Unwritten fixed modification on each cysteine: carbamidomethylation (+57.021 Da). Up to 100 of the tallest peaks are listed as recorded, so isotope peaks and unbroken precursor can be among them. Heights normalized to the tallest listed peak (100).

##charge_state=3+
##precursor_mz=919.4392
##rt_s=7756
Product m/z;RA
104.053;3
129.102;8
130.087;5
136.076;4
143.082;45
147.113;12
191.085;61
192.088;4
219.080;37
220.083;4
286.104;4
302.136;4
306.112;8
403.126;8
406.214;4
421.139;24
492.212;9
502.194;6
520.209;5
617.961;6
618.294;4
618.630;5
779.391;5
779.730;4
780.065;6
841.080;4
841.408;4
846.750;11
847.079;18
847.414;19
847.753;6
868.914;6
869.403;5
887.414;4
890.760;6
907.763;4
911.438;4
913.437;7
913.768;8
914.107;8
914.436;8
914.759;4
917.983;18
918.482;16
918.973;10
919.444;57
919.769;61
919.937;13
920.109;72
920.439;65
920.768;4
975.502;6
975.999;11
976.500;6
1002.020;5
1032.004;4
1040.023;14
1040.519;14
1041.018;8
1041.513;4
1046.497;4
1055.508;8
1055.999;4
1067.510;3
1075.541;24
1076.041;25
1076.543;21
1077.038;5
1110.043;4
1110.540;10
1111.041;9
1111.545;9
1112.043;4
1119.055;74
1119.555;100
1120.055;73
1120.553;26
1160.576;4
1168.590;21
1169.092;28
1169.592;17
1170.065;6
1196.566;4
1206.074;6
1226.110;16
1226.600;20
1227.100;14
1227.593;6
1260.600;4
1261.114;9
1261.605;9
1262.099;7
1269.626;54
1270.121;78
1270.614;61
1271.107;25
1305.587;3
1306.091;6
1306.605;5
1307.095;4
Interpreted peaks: 104.053 [Imm-M], 129.102 [y1-H2O], 130.087 [y1-NH3], 136.076 [Imm-Y], 147.113 [y1], 191.085 [a2], 192.088 [a2 13C], 219.080 [b2], 220.083 [b2 13C], 302.136 [internal SDV], 306.112 [b3], 403.126 [b4-H2O], 406.214 [y3], 421.139 [b4], 492.212 [a5], 502.194 [b5-H2O], 520.209 [b5], 846.750 [y21+++], 847.079 [y21+++ 13C], 847.414 [y21+++ 13C2], 847.753 [y21+++ 13C3], 887.414 [b16++], 913.437 [precursor-H2O+++], 913.768 [precursor-H2O+++ 13C], 914.107 [precursor-H2O+++ 13C2], 914.436 [precursor-H2O+++ 13C3], 919.444 [precursor+++], 975.502 [y15++], 975.999 [y15++ 13C], 976.500 [y15++ 13C2], 1040.023 [y16++], 1040.519 [y16++ 13C], 1041.018 [y16++ 13C2], 1041.513 [y16++ 13C3], 1075.541 [y17++], 1076.041 [y17++ 13C], 1076.543 [y17++ 13C2], 1077.038 [y17++ 13C3], 1110.043 [y18-H2O++], 1110.540 [y18-NH3++], 1111.041 [y18-NH3++ 13C], 1111.545 [y18-NH3++ 13C2], 1112.043 [y18-NH3++ 13C3], 1119.055 [y18++], 1119.555 [y18++ 13C], 1120.055 [y18++ 13C2], 1120.553 [y18++ 13C3], 1168.590 [y19++], 1169.092 [y19++ 13C], 1169.592 [y19++ 13C2], 1226.110 [y20++], 1260.600 [y21-H2O++], 1261.114 [y21-NH3++], 1261.605 [y21-NH3++ 13C], 1262.099 [y21-NH3++ 13C2], 1269.626 [y21++], 1270.121 [y21++ 13C], 1270.614 [y21++ 13C2], 1271.107 [y21++ 13C3], 1305.587 [b22++], 1306.091 [b22++ 13C]
Peptide call: SMSDVSAEDVQNLRQLRYEEMQK
Probability: 99%
Not ruled out: n/a
Calculated monoisotopic mass: 2755.2905 Da | Bonds covered: 10 of 22 | Species: Homo sapiens | Neutral mass: 2755.296 Da | Residues whose order the peaks leave open: S1-M2, D9-L16, R17-E20, M21-Q22

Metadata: The biological source of the sample is Homo sapiens. Sample conditions: method: Q Exactive, LC-MS/MS. The protease used was trypsin. Fragmentation was done with HCD.